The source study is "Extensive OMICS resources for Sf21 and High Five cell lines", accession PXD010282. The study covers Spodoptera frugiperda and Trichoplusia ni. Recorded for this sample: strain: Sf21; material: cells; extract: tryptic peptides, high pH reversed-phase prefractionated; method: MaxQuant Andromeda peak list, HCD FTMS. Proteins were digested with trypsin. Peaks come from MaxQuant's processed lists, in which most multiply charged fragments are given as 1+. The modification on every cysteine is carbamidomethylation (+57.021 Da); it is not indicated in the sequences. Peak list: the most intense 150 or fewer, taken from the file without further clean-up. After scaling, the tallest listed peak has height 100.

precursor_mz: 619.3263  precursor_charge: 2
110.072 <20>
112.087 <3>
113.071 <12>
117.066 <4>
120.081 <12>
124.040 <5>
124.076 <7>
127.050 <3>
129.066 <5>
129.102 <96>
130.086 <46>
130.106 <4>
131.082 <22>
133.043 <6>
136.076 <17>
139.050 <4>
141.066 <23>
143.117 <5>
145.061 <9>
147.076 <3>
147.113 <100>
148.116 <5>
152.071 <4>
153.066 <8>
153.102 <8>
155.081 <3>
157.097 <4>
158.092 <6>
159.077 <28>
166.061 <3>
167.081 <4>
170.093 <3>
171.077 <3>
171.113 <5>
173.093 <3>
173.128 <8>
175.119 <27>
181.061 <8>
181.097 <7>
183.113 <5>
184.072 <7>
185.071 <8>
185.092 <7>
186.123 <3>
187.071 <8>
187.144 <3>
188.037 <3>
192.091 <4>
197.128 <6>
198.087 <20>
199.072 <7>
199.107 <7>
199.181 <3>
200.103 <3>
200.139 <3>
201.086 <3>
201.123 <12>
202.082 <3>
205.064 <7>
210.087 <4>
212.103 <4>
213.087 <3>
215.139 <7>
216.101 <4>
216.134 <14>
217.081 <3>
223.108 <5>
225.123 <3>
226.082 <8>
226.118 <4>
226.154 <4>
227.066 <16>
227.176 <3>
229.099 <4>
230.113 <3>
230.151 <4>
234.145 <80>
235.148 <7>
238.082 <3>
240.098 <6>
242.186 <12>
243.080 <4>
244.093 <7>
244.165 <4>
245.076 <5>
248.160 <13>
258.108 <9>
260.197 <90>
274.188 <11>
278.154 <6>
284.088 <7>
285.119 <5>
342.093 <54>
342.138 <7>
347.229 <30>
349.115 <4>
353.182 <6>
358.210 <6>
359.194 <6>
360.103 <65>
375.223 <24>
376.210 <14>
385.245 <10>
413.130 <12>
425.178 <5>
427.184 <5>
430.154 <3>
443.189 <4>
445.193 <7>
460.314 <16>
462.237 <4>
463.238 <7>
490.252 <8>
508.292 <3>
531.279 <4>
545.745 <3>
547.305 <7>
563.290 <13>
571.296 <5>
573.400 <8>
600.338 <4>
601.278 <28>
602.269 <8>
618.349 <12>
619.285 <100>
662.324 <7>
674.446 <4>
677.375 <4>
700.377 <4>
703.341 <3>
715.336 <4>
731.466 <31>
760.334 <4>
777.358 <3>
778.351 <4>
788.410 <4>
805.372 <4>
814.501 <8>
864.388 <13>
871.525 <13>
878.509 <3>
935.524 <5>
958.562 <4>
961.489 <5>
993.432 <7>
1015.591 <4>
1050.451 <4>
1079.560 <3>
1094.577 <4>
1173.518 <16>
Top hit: GTGSGM[+15.9949]GTLLLSK (50%); GTGSGM[+15.9949]GTLLISK (50%)
Precursor neutral mass: 1236.638 Da
Peak identities (top candidate): 147.11 = y(1), 234.15 = y(2), 347.23 = y(3), 460.31 = y(4), 573.40 = y(5), 674.45 = y(6), 731.47 = y(7), 878.51 = y(8), 935.52 = y(9), 159.08 = b(2), 216.10 = b(3), 129.10 = y(1)-H2O, 130.09 = y(1)-NH3, 216.13 = y(2)-H2O, 814.50 = y(8)-CH4SO, 871.53 = y(9)-CH4SO, 958.56 = y(10)-CH4SO, 141.07 = b(2)-H2O, 198.09 = b(3)-H2O, 285.12 = b(4)-H2O, 342.14 = b(5)-H2O, 443.19 = b(6)-CH4SO, 760.33 = b(9)-H2O, 131.08 = a(2), 184.07 = internal GSG-H2O, 202.08 = internal GSG, 385.25 = internal GTLL, 130.11 = y(1)-H2O iso1, 148.12 = y(1) iso1, 235.15 = y(2) iso1